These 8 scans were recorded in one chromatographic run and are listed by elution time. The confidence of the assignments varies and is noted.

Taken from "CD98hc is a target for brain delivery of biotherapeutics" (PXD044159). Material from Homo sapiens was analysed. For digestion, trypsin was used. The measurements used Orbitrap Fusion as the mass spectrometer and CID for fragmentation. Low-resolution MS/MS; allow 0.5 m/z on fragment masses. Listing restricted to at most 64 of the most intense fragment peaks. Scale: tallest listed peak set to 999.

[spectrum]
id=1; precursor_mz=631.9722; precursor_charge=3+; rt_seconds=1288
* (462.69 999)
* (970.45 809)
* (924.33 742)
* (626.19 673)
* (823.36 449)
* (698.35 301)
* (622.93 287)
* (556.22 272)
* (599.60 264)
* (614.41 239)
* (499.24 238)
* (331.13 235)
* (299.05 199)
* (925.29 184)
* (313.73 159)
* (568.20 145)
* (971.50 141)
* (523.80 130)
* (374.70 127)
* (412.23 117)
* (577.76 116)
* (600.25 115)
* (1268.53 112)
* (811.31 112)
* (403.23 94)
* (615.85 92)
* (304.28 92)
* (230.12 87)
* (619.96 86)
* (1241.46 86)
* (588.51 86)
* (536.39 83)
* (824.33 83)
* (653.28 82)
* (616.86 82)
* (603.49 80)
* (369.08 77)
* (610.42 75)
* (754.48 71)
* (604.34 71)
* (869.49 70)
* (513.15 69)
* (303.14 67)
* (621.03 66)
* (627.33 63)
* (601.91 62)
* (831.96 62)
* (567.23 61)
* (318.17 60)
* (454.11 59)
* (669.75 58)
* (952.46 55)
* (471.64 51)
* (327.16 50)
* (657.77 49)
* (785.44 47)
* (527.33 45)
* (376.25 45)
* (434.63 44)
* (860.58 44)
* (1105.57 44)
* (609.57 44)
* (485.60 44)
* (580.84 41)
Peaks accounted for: {"313.73": "y6^2+", "369.08": "y3", "412.23": "b7^2+", "462.69": "y9^2+", "485.60": "b8^2+", "499.24": "b3", "513.15": "y5", "527.33": "y10-H2O^2+", "536.39": "y10^2+", "556.22": "b4", "626.19": "y6", "627.33": "y6 13C", "653.28": "b5", "669.75": "y13^2+", "698.35": "y14^2+", "811.31": "y8", "823.36": "b7", "824.33": "b7 13C", "831.96": "b15^2+", "860.58": "b16^2+", "924.33": "y9", "925.29": "y9 13C", "952.46": "b8-H2O", "970.45": "b8", "971.50": "b8 13C", "1241.46": "y12", "1268.53": "b11"}
Candidates: {"(tmt)-GPDGPP(ox)GFP(ox)GQP(ox)GSHGR": "fair"}

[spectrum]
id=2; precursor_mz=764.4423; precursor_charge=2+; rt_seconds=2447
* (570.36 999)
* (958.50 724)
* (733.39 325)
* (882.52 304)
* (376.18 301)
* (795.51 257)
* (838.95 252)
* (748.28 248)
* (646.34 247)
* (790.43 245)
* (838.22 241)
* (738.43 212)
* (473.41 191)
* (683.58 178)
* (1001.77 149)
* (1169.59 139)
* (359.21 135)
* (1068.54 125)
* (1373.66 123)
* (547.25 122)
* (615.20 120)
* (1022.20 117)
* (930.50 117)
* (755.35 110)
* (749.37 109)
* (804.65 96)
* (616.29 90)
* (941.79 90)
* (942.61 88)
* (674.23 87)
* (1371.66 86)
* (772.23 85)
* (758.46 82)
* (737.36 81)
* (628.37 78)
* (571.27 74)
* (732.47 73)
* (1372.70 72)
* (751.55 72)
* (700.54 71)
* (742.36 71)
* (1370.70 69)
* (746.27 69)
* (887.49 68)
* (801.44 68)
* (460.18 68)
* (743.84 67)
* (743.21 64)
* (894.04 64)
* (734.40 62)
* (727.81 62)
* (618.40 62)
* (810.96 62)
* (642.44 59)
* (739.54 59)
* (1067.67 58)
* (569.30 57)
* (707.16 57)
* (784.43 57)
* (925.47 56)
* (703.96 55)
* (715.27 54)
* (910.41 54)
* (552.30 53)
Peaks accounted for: {"359.21": "b1", "376.18": "y1", "460.18": "b2", "473.41": "y2", "547.25": "b3", "552.30": "y3-H2O", "570.36": "y3", "571.27": "y3 13C", "618.40": "a4", "628.37": "b4-H2O", "646.34": "b4", "733.39": "b5", "734.40": "b5 13C", "738.43": "y5", "739.54": "y5 13C", "755.35": "prec-H2O^2+", "790.43": "b6", "795.51": "y6", "882.52": "y7", "887.49": "b7", "930.50": "a8", "958.50": "b8", "1068.54": "y9", "1169.59": "y10"}
Candidates: {"(tmt)-Q(deam)TSVSGPAPPK(tmt)": "firm"}

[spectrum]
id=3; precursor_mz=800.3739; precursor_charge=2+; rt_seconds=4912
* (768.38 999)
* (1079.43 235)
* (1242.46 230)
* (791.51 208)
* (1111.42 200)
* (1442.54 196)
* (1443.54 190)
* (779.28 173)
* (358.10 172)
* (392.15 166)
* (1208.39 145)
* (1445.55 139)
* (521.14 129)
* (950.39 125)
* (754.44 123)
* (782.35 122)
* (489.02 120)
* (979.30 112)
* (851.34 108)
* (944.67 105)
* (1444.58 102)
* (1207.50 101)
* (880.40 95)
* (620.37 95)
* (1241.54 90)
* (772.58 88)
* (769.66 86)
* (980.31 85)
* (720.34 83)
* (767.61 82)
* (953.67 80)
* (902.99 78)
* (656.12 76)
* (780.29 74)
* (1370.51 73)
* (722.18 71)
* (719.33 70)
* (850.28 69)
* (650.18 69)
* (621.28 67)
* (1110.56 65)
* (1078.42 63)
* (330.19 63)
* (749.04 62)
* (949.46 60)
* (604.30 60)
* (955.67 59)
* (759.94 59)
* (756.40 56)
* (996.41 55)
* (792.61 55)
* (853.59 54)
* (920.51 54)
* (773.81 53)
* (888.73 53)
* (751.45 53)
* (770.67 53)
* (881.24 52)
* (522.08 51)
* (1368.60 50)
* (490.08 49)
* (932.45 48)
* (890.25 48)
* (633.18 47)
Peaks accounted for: {"330.19": "a1", "358.10": "b1", "392.15": "y3", "489.02": "b2", "490.08": "b2 13C", "521.14": "y4", "522.08": "y4 13C", "620.37": "b3", "633.18": "y5-NH3", "650.18": "y5", "719.33": "b4", "850.28": "b5", "880.40": "y7", "881.24": "y7 13C", "932.45": "b6-NH3", "949.46": "b6", "979.30": "y8", "980.31": "y8 13C", "1078.42": "b7", "1110.56": "y9", "1207.50": "b8", "1241.54": "y10"}
Candidates: {"(tmt)-QMMVMVEEC(cam)GR isolated at M+1": "firm"}

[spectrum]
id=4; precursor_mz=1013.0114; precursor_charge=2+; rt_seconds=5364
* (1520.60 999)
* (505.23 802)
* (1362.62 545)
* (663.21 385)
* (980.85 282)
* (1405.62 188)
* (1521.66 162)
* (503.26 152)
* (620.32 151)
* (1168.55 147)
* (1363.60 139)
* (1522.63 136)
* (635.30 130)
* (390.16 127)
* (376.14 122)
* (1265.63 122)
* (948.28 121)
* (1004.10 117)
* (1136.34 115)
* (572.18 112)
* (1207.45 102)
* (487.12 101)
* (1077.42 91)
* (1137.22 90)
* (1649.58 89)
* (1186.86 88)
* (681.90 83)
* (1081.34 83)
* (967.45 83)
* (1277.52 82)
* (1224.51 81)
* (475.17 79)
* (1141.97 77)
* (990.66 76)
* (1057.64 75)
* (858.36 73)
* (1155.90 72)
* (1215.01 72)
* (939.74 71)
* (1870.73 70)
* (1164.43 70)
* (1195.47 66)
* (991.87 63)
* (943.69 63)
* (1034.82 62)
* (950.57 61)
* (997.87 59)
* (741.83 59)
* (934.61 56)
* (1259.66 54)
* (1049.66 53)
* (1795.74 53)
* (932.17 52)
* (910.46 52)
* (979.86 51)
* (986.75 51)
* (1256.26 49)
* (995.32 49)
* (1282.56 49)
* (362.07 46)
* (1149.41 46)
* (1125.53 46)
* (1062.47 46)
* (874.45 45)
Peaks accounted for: {"362.07": "a1", "376.14": "y1", "390.16": "b1", "475.17": "a2", "503.26": "b2", "505.23": "y2", "620.32": "y3", "635.30": "a3", "663.21": "b3", "681.90": "y10^2+", "948.28": "y6", "1004.10": "prec-H2O^2+", "1077.42": "b7", "1164.43": "b8", "1168.55": "y8", "1259.66": "b9-H2O", "1265.63": "y9", "1277.52": "b9", "1362.62": "y10", "1363.60": "y10 13C", "1405.62": "b10", "1520.60": "b11", "1521.66": "b11 13C", "1522.63": "y11", "1649.58": "b12"}
Candidates: {"(tmt)-C(cam)IC(cam)PPGYSLQN(deam)EK(tmt)": "firm"}

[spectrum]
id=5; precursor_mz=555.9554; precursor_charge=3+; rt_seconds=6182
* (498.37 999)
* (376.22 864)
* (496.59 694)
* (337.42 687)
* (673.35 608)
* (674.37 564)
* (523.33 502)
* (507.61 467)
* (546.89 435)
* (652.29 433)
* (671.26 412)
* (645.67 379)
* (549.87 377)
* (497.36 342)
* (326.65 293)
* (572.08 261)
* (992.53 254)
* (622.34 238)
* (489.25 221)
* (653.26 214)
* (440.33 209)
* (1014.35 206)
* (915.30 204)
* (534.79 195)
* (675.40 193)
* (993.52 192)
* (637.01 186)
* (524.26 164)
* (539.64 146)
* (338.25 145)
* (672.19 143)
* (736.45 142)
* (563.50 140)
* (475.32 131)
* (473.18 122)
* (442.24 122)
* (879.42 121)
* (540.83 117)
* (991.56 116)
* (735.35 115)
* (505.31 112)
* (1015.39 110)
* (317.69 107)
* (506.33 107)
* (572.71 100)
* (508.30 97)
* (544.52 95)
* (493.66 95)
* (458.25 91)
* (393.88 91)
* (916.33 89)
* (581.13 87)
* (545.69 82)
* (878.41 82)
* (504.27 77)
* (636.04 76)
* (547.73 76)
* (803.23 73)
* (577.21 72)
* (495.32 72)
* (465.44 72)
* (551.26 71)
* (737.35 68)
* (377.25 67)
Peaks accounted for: {"326.65": "y3^2+", "376.22": "y1", "377.25": "y1 13C", "458.25": "b8^2+", "498.37": "y6^2+", "507.61": "b9^2+", "523.33": "y2", "524.26": "y2 13C", "549.87": "prec-H2O^3+", "572.71": "b10^2+", "645.67": "b11^2+", "652.29": "y3", "671.26": "b6", "672.19": "b6 13C", "736.45": "y10^2+", "915.30": "b8", "916.33": "b8 13C", "1014.35": "b9", "1015.39": "b9 13C"}
Candidates: {"GHEFSIPFVEM(ox)K(tmt)": "firm"}

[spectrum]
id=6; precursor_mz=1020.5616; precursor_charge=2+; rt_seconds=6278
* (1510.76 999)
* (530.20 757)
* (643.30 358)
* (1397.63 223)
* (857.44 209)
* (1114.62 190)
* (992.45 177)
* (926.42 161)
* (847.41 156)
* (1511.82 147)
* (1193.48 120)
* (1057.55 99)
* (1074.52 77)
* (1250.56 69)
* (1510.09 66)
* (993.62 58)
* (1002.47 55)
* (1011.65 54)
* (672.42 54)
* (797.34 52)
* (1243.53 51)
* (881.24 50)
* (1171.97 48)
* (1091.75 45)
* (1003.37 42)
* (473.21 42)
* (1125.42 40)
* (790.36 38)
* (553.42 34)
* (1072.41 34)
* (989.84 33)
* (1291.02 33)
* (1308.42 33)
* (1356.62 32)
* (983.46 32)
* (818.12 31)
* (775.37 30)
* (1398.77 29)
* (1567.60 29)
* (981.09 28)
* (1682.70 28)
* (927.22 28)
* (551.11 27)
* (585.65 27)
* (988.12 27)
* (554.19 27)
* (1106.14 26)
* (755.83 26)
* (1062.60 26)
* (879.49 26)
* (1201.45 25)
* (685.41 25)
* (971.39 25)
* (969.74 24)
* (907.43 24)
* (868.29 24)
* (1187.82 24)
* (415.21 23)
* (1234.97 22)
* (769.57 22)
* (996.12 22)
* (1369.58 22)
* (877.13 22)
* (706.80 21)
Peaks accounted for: {"415.21": "b2", "473.21": "y2", "530.20": "b3 or y3", "643.30": "y4", "790.36": "y5", "797.34": "b6", "847.41": "y6", "926.42": "b7", "983.46": "b8", "1011.65": "prec-H2O^2+", "1057.55": "y8", "1062.60": "b9-H2O", "1114.62": "y9", "1193.48": "b10", "1243.53": "y10", "1250.56": "b11", "1356.62": "y11", "1397.63": "b12", "1398.77": "b12 13C", "1510.76": "y13", "1511.82": "y13 13C", "1567.60": "b14"}
Candidates: {"(tmt)-QGDPGIEGPIGFP(ox)GPK(tmt)": "speculative"}

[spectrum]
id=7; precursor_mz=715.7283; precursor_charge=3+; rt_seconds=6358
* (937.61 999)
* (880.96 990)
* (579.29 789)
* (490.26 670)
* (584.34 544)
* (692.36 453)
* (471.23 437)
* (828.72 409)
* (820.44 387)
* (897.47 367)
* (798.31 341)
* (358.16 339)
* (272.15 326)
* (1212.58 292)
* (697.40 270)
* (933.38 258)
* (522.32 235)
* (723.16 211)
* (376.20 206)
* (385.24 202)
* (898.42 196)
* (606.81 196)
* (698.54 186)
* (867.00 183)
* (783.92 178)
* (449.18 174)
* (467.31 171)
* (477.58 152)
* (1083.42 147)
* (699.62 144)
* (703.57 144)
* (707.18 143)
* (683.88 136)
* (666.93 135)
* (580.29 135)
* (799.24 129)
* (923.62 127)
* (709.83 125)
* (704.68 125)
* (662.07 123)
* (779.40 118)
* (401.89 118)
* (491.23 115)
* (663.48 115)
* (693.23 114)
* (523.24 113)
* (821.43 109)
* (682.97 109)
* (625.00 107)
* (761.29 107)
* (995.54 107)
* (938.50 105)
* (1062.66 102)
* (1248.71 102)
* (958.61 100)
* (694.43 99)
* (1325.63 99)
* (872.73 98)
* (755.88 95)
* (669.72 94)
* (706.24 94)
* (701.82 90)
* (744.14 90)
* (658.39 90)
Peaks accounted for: {"272.15": "y2", "385.24": "y3", "467.31": "y8^2+", "490.26": "b2", "491.23": "b2 13C", "522.32": "y4", "579.29": "y5", "580.29": "y5 13C", "606.81": "b9^2+", "625.00": "y11^2+", "663.48": "b10^2+", "692.36": "y6", "693.23": "y6 13C", "709.83": "prec-H2O^3+", "783.92": "b12^2+", "798.31": "b5", "799.24": "b5 13C", "820.44": "y7", "821.43": "y7 13C", "828.72": "y15^2+", "880.96": "b14^2+", "897.47": "b6", "898.42": "b6 13C", "933.38": "y8", "937.61": "b15^2+", "1062.66": "y9", "1083.42": "b8", "1212.58": "b9", "1248.71": "y11", "1325.63": "b10"}
Candidates: {"(tmt)-PYPPNVGEEIQIGHIPR": "firm"}

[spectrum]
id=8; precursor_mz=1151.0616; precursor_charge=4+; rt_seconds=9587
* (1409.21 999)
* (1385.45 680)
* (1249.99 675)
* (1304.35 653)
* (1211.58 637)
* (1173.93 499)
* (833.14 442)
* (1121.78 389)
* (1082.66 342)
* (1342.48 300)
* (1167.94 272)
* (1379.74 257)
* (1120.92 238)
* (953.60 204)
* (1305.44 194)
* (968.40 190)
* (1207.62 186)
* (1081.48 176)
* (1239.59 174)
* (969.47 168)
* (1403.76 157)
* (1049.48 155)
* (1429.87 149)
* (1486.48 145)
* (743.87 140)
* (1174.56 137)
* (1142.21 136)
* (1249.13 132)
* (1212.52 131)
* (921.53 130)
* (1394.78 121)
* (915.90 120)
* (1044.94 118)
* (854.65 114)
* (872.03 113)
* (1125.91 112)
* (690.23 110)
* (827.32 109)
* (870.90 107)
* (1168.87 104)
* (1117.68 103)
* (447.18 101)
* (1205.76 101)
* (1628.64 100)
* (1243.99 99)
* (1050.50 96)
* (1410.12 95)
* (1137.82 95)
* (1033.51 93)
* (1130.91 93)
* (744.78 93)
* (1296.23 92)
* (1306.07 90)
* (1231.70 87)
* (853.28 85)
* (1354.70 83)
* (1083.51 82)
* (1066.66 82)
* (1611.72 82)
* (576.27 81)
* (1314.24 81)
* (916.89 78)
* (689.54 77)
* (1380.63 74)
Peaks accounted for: {"447.18": "y2", "576.27": "y3", "690.23": "y4", "853.28": "y5", "872.03": "y13^2+", "915.90": "b11^2+", "953.60": "b21^3+", "968.40": "y6", "1081.48": "y7", "1173.93": "b27^3+", "1211.58": "b28^3+", "1239.59": "y9", "1249.99": "b29^3+", "1304.35": "b30^3+", "1314.24": "b19^2+", "1342.48": "b31^3+", "1354.70": "y10", "1409.21": "b33^3+", "1429.87": "b21^2+", "1486.48": "b22^2+", "1611.72": "y12-H2O"}
Candidates: {"(tmt)-DDK(tmt)PVNC(cam)HQYDGLVELATIC(cam)ALC(cam)N(deam)DSALDYNEAK(tmt) isolated at M+1": "tentative", "(tmt)-DDK(tmt)PVN(deam)C(cam)HQYDGLVELATIC(cam)ALC(cam)NDSALDYNEAK(tmt) isolated at M+1": "speculative", "(tmt)-DDK(tmt)PVNC(cam)HQYDGLVELATIC(cam)ALC(cam)NDSALDYNEAK(tmt) isolated at M+2": "speculative"}
Either deamidation, or the instrument picked a heavier isotope.